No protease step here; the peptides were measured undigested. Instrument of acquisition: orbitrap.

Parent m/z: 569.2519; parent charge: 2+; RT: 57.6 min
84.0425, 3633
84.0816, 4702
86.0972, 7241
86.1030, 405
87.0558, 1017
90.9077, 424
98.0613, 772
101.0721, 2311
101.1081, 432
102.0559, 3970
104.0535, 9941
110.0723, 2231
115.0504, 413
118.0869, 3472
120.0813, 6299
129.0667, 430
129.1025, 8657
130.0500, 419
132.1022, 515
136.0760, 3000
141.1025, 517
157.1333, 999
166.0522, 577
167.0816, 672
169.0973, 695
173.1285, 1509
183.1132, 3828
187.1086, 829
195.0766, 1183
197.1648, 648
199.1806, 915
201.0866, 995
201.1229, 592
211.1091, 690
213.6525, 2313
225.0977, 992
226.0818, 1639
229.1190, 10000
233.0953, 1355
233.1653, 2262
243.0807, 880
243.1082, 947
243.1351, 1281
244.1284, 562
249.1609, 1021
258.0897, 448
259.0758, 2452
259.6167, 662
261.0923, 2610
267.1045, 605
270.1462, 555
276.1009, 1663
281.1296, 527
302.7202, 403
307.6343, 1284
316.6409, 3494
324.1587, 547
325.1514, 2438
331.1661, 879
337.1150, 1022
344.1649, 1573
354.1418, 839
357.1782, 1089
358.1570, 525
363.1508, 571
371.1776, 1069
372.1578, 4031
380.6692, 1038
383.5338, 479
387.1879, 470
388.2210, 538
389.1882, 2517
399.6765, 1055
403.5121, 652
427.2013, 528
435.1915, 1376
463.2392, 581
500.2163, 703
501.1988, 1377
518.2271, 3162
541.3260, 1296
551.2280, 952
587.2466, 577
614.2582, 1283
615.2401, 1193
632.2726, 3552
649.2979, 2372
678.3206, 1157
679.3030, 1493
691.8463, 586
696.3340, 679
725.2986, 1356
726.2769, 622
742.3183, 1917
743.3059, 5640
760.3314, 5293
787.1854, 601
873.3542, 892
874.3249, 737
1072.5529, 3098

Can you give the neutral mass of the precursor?
1136.489 Da, calculated as (m/z − 1.00728) × 2.

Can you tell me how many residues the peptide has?
Residues: 9.

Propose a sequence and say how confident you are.
1) QM(ox)LENQMEV	99%

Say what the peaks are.
86.0972,Imm-L/I
87.0558,Imm-N
101.0721,a1
102.0559,Imm-E
104.0535,Imm-M
118.0869,y1
229.1190,y2-H2O
258.0897,b2-H2O
259.0758,b2-NH3
276.1009,b2
357.1782,internal LEN
371.1776,b3-H2O
372.1578,b3-NH3
389.1882,b3
500.2163,b4-H2O
501.1988,b4-NH3
518.2271,b4
614.2582,b5-H2O
615.2401,b5-NH3
632.2726,b5
696.3340,b6-CH4SO
742.3183,b6-H2O
743.3059,b6-NH3
760.3314,b6
873.3542,b7-H2O

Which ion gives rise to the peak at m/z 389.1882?
At m/z 389.1882: b3, corresponding to the first 3 residues (QML), charge 1+.

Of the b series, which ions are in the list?
b2, b3, b4, b5 and b6.

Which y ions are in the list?
y1.